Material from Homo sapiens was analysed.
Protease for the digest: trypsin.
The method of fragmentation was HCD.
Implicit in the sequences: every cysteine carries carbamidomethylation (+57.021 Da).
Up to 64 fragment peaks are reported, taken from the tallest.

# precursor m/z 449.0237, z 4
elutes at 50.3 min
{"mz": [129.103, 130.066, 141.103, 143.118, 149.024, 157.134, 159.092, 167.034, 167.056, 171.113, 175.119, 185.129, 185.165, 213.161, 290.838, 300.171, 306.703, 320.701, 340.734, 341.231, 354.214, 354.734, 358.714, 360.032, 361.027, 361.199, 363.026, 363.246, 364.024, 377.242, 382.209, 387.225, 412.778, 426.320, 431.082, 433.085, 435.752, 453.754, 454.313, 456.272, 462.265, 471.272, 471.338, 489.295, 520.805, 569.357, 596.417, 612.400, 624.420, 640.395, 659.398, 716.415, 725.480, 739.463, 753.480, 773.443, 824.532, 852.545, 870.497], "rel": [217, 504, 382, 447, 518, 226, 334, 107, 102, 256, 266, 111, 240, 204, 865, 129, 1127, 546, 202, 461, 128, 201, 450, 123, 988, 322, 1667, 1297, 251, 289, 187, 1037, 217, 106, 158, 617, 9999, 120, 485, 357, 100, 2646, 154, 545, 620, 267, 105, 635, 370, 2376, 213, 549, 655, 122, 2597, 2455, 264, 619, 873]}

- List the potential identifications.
  ALRLWLVAPGGGIKWR
Match confidence: confident

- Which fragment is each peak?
  143.12,internal VA-CO
157.13,a2
159.09,imm W
171.11,internal VA
175.12,y1
185.13,b2
185.17,internal LV-CO
213.16,internal LV
290.84,y8³⁺
300.17,internal LW
320.70,b5²⁺
341.23,b3
358.71,y6²⁺
361.20,y2
377.24,b6²⁺
382.21,internal PGGGI
387.23,y7²⁺
426.32,a4
435.75,y8²⁺
454.31,b4
456.27,internal RLW
471.27,y9²⁺
489.30,y3
520.81,y10²⁺
569.36,internal LRLW
612.40,a5
640.40,b5
659.40,y5
716.42,y6
725.48,a6
753.48,b6
773.44,y7
852.55,b7
870.50,y8

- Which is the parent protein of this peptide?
  Large ribosomal subunit protein mL39 (MRPL39, Q9NYK5), residues 10 to 25.